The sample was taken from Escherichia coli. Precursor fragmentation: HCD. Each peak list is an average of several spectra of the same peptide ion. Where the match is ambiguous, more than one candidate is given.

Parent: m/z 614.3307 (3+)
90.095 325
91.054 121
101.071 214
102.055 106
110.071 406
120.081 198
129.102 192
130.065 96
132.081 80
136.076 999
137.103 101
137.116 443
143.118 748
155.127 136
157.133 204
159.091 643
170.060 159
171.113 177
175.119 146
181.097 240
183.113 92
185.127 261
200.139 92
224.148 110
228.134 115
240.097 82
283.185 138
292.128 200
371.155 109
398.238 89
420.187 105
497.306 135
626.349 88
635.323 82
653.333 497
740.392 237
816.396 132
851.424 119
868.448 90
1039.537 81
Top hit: AVYQQVISK[+8.0142]YPGTDGAK[+8.0142]
How sure: very likely, 90%
Also possible: n/a
Chemical formula: C70[13C]12H129N17[15N]4O26; Matched intensity: 46%; From protein: Cell division coordinator CpoB (cpoB, P45955); Location: 238-254; Order not shown by the fragments: A1-V2, Y3-Q5, V6-I7, S8-K9, P11-D14, G15-A16
Peak assignments:
101.071,immonium Q
136.076,immonium Y
137.116,y1-H2O
143.118,a2
155.127,y1
171.113,b2
283.185,y3
371.155,int PGTD
420.187,int YQQ
626.349,y12++
635.323,y7-H2O
653.333,y7
816.396,y8
1039.537,y10